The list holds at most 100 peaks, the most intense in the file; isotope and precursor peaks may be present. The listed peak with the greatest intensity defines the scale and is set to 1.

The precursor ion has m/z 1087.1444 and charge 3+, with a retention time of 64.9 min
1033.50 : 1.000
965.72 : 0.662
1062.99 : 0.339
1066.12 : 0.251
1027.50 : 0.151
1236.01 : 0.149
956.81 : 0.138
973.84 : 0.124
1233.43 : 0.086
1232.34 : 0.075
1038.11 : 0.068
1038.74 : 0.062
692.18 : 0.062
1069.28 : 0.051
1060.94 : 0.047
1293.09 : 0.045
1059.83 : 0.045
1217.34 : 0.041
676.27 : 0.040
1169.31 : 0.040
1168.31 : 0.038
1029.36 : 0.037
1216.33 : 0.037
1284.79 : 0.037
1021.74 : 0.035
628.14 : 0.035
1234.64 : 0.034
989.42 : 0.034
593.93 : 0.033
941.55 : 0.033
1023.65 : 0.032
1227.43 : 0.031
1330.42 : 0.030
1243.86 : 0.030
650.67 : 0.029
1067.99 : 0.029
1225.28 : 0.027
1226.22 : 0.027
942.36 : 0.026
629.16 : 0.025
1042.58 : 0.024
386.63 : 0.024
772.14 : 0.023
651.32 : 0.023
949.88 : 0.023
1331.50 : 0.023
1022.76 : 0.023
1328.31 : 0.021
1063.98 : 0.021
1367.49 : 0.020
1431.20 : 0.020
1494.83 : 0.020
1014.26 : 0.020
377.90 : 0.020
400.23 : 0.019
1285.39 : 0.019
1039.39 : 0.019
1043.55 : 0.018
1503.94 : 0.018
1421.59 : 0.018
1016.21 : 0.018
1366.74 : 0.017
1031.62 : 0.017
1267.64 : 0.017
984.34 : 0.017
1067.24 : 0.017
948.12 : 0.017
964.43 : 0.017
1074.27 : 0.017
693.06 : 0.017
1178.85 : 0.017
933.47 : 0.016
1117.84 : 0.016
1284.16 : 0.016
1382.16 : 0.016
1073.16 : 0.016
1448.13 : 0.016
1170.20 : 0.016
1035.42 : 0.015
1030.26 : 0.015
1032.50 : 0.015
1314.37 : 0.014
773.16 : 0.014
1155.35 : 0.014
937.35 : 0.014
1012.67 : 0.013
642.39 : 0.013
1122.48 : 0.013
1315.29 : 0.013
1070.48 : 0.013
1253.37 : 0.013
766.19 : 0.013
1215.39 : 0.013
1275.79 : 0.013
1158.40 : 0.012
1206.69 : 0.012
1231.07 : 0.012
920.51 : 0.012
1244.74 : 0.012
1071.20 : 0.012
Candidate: (tmt)-TVM(ox)DGGLES(ph)DGPNMTENGLEDESRPQR
Assignment confidence: 0.90
Other possibilities: none in contention
Modified residues: a TMT 6/10/11-plex tag on the N-terminus, oxidation on M3 and phosphorylation on S9; Formula: C124[13C]4H209N37[15N]O55PS2; Error: +3.2 ppm; Matched intensity: 24%; Bond coverage: 5 of 26; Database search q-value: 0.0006; Protein: FMR1 autosomal homolog 2 (Fxr2, A0A991EKZ2); Organism: Mus musculus; Neutral mass: 3258.411 Da; Order not shown by the fragments: T1-D4, L7-D10, G11-N17, L19-R27
Peak identities: 593.93 y10++, 956.81 y17-H2O++ or y17-NH3++, 965.72 y17++, 1066.12 b18++, 1227.43 y21++, 1284.79 y23++, 1293.09 y24-H3PO4++, 1330.42 b10+, 1331.50 b10+ 13C

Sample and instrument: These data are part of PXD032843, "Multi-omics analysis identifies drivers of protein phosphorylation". The analysed material came from Mus musculus. Experimental condition: strain: Collaborative Cross strains (mixed in multiplex); material: liver; treatment: fasted 6 hours; extract: Fe-NTA phosphopeptide enrichment; multiplexed samples: male and female mice of 58 Collaborative Cross strains plus pooled reference. Protease used: trypsin. The fragmentation method was CID. MS2 resolution: low (0.5 m/z tolerance).